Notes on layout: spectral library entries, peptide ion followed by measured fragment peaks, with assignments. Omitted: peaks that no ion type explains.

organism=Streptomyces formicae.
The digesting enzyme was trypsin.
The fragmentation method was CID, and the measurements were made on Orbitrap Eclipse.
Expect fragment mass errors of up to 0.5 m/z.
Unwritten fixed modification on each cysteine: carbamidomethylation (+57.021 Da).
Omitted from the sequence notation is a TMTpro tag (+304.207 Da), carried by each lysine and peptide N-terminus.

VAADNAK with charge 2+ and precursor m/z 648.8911
376.3 22 a1
404.3 71 b1
405.3 3 b1 M+1
451.3 30 y1
475.3 32 b2
522.3 16 y2
546.3 22 b3
619.3 9 y3-NH3
636.4 94 y3
637.3 10 y3 M+1
639.9 48 precursor-H2O++
661.4 92 b4
662.4 6 b4 M+1
751.4 22 y4
775.4 16 b5
822.5 33 y5
823.5 5 y5 M+1
846.5 23 b6
847.4 3 b6 M+1
893.5 100 y6
894.5 15 y6 M+1
Probability: 0.99

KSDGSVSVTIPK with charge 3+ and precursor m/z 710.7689
451.3 6 y1
470.2 11 b3++
548.4 100 y2
549.3 39 y2 M+1
591.8 10 b6++
635.4 5 b7++
661.6 15 y3
675.9 15 b8-H2O++
684.9 16 b8++
726.4 16 b9-H2O++
735.9 33 b9++
762.5 12 y4
763.5 7 y4 M+1
782.9 29 b10-H2O++
791.9 23 b10++
1191.6 3 y9
Probability: 0.99

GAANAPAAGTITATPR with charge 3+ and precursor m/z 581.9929
272.2 30 y2
373.2 73 y3
426.3 18 y4-H2O
444.3 38 y4
464.7 88 b8++
493.2 26 b9++
527.3 25 y5-H2O
528.3 82 y11++
534.9 38 b10-H2O++
543.8 33 b10++
545.3 53 y5
563.7 22 y12++
591.3 76 b11-H2O++
600.3 29 b4-H2O or b11++
618.3 25 b4
651.0 86 b12++
658.4 20 y6
677.4 94 b13-H2O++
686.3 15 b13++
689.3 100 b5
690.3 18 b5 M+1
737.3 48 b14++
759.4 13 y7
816.4 29 y8
817.4 11 y8 M+1
1037.6 23 y11-H2O
1038.6 11 y11-H2O M+1
Probability: 0.99